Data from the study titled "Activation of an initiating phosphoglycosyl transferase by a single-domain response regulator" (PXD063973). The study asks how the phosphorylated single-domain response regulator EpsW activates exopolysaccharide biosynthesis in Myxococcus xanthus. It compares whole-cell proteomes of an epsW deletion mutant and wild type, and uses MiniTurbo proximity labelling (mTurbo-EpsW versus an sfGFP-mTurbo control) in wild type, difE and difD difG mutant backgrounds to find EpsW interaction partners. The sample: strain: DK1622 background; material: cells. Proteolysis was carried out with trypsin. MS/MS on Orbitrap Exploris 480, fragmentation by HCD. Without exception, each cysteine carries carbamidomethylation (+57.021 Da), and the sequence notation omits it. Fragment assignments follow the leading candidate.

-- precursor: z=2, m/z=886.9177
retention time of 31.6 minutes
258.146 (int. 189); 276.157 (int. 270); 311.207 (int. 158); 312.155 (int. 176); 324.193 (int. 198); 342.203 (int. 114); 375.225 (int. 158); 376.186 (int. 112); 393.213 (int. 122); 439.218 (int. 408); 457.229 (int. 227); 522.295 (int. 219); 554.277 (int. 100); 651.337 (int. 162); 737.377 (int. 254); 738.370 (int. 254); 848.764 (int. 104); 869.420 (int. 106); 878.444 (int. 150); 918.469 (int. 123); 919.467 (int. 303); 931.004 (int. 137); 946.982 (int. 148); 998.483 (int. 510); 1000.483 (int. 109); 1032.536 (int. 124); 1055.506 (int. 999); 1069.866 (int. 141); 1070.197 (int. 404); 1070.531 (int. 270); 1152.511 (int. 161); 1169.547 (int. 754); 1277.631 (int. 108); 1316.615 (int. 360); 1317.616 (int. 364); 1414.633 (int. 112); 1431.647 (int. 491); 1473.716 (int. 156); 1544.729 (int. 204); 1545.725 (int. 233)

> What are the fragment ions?
276.157 [y2 +EK], 375.225 [y3 +V], 522.295 [y4 +F], 651.337 [y5 +E], 738.370 [y6 +S], 998.483 [y8 +PY], 1055.506 [y9 +G], 1169.547 [y10 +N], 1316.615 [y11 +F], 1431.647 [y12 +D], 1544.729 [y13 +L], 342.203 [b3 +EVL], 457.229 [b4 +D], 258.146 [y2-H2O], 1152.511 [y10-NH3], 1414.633 [y12-NH3], 324.193 [b3-H2O], 439.218 [b4-H2O], 376.186 [internal-LDF], 1317.616 [y11 M+1], 1545.725 [y13 M+1]

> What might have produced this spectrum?
EVLDFNGPYSEFVEK
Confidence in the match: 90%

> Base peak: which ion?
Ion y9 is the peak at m/z 1055.506: the last 9 residues (GPYSEFVEK), charge 1+.

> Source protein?
Probable ATP-binding protein YbiT (MXAN_4586, Q1D3L9), residues 509 to 523.